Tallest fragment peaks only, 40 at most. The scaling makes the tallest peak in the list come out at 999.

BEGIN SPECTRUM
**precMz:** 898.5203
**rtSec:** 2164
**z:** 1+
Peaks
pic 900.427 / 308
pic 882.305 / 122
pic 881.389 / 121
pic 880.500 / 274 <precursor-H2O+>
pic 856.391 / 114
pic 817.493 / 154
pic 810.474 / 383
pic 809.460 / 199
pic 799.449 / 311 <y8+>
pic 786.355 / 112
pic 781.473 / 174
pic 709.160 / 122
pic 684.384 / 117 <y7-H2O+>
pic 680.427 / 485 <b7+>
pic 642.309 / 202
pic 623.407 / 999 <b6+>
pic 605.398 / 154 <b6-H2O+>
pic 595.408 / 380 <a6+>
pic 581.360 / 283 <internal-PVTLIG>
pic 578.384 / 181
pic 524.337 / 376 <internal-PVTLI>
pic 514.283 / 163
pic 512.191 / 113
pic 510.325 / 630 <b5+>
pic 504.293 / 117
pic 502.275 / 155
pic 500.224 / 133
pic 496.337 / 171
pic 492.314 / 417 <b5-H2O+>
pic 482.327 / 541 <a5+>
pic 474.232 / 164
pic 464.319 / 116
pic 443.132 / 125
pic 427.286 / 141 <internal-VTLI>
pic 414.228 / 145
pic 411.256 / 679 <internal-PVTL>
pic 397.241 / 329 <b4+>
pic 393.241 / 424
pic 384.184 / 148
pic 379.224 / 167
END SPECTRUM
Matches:
#1 VPVTLIGEA (0.99)
PTMs: none; Calculated monoisotopic mass: 897.5171 Da; Precursor mass error: -4.6 ppm; Intensity explained: 59%; Bonds covered: 5 of 8; From protein: 6-phosphogluconate dehydrogenase, decarboxylating (PGD, P52209); Location: 276-284

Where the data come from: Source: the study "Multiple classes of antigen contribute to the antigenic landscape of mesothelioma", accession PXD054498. The sample was prepared from Homo sapiens. Recorded for this sample: material: pleural effusion cells; clinical group: epithelioid malignant pleural mesothelioma; extract: HLA class I peptides (W6/32 immunoprecipitation). The experiment did not involve protease digestion of the sample. For these measurements the instrument was Bruker Daltonics timsTOF series.